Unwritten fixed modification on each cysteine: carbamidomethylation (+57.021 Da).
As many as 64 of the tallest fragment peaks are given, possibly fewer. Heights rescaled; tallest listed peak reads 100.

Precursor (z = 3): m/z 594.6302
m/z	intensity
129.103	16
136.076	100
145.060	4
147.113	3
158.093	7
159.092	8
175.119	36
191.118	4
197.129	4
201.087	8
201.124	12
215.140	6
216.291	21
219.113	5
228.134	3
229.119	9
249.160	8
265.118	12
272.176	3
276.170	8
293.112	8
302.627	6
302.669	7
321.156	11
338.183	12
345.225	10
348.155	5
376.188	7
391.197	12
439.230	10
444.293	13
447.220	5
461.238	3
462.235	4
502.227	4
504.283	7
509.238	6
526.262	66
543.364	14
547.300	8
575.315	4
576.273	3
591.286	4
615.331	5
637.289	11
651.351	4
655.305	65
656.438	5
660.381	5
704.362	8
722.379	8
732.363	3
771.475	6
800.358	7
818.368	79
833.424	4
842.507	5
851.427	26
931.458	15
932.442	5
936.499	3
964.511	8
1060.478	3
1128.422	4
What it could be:
1. FKDIFAEIYESTYR [firm, 99%]
Formula: C84H120N18O25
Error: +0.9 ppm
Bonds covered: 12 of 13
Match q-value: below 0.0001
Order taken from the database: F1-K2
Annotation:
136.08: Y immonium
158.09: y1-17
175.12: y1
191.12: int. FA-28
201.09: int. AE
201.12: int. DI-28
219.11: int. FA
229.12: int. DI
265.12: int. TY
276.17: b2
293.11: int. YE
321.16: y2-17
338.18: y2
348.16: int. FAE
376.19: int. DIF
391.20: b3
439.23: y3
447.22: int. DIFA
461.24: int. IFAE
504.28: b4
509.24: y4-17
526.26: y4
637.29: y5-18
651.35: b5
655.31: y5
722.38: b6
800.36: y6-18
818.37: y6
833.42: b7-18
851.43: b7
931.46: y7
964.51: b8

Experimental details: The analysed material came from Echinococcus multilocularis. Sample details: material: metacestode vesicle tissue; method: nanoLC C18, Q Exactive, data-dependent label-free. Proteins were digested with trypsin. Fragment ions were generated by HCD.